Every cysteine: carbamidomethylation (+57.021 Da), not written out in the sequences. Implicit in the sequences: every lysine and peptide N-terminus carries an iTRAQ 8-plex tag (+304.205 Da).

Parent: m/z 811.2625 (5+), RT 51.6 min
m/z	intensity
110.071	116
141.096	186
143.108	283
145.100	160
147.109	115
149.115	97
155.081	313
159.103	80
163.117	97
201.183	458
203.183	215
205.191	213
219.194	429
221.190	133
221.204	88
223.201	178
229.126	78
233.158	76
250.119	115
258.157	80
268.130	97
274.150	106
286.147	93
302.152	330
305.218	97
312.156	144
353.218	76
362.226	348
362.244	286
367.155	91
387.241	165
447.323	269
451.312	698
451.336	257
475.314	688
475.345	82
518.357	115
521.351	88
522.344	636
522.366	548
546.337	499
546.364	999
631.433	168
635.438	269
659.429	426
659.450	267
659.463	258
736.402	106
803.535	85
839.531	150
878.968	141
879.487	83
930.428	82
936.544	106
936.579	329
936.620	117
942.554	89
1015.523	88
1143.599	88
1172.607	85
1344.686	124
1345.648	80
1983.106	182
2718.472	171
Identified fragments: 451.312 y(1); 522.366 y(2); 635.438 y(3); 839.531 y(5); 936.579 y(6); 475.314 b(2); 546.364 b(3); 659.429 b(4); 942.554 b(7); 878.968 b(14)++; 1983.106 b(16); 1143.599 b(19)++; 2718.472 b(20); 447.323 a(2); 518.357 a(3); 302.152 internal IGM; 353.218 internal ALPA
Call: GIALPADTAEELRDIIGMDKPTSLPGFLAK
Est. probability: 0.90
PTMs: only the fixed ones
Formula: C161[13C]21H303N44[15N]3O53S
Theoretical neutral mass: 4051.2796 Da
Cleavages seen: 13 of 29
Species: Felis catus
Precursor neutral mass: 4051.276 Da

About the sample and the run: Species: Felis catus. Conditions of this sample: time: 7 days post-infection. Peptides were produced with trypsin as the protease. Mass spectrometer used: TripleTOF 5600.